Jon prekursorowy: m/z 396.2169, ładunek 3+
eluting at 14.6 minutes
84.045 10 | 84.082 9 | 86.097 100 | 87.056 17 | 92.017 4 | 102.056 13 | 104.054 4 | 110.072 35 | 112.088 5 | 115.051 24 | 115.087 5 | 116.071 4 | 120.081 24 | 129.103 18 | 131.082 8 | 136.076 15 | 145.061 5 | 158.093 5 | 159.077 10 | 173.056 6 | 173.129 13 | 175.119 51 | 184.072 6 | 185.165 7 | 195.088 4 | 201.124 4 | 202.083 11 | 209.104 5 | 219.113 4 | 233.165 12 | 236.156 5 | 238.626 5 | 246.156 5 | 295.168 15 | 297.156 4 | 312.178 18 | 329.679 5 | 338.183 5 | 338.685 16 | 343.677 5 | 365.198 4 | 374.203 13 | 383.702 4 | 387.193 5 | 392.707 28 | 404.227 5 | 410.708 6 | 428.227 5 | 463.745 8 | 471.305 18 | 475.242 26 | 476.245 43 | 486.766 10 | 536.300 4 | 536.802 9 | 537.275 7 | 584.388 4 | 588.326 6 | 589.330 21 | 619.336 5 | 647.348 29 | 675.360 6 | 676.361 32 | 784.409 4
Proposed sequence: LFAAHGSVASAR - confident
Molecular formula: C52H83N17O15
Precursor mass error: +2.9 ppm
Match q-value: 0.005
Protein match: Putative RNA-binding protein RbpB (rbpB, A0A0S4KUV4)
Protein positions: 22-33
Protein's organism: Candidatus Nitrospira
Specificity: one end was not made by the enzyme
Stretches of unproven order: G6-V8, A9-S10
Ion assignments: imm. L/I = 86.097; y1 = 175.119; imm. H = 110.072; y7 = 647.348; y8++ = 392.707; imm. F = 120.081; a2 = 233.165; y10++ = 463.745; y11++ = 537.275; y1-NH3 = 158.093; y2 = 246.156; y4 = 404.227; imm. R-NH3 = 112.088; y9++ = 428.227; y8 = 784.409; y8-H2O++ = 383.702

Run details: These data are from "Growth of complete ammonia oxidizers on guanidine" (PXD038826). In terms of species, the sample is from Candidatus Nitrospira inopinata. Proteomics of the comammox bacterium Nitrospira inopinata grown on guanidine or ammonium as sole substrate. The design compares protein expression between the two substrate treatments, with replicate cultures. Cells lysed in urea/thiourea, reduced with DTT, alkylated with iodoacetamide, trypsin digested, desalted on C18 ZipTips; nanoLC-MS on Q Exactive HF, Orbitrap MS 350-1550 m/z at 120,000 resolution. Protease: trypsin. Acquisition details: instrument Q Exactive HF, fragmentation HCD.